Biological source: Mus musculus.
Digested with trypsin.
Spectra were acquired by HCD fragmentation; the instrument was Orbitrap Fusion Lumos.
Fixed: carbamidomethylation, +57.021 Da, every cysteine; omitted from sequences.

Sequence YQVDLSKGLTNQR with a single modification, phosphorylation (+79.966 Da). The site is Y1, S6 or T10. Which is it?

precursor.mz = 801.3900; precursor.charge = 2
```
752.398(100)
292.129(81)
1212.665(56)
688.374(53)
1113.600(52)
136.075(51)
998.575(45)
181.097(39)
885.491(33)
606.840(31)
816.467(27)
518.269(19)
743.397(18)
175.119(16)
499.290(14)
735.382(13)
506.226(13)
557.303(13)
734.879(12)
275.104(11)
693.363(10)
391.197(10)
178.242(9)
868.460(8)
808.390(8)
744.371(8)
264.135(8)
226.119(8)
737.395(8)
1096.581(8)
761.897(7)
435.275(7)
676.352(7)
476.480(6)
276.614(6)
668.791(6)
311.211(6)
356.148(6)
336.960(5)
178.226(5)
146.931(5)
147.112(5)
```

The modification sits at S6, so the peptide is YQVDLS(ph)KGLTNQR. y_4+ at 518.269, y_6+ at 688.374 and y_7+ at 816.467 will fit S6 but will not fit T10. The assignment to S6 agrees with b_2+ at 292.129, b_3+ at 391.197 and b_4+ at 506.226, while the assignment to Y1 does not.

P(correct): 99%
Peak annotations: 175.119 = y_1+; 518.269 = y_4+; 688.374 = y_6+; 816.467 = y_7+; 292.129 = b_2+; 391.197 = b_3+; 506.226 = b_4+; 885.491 = y_8-H3PO4+; 998.575 = y_9-H3PO4+; 1113.600 = y_10-H3PO4+; 557.303 = y_10-H3PO4++; 1212.665 = y_11-H3PO4+; 606.840 = y_11-H3PO4++; 275.104 = b_2-NH3+; 264.135 = a_2+; 752.398 = precursor-H3PO4++; 136.075 = Y immonium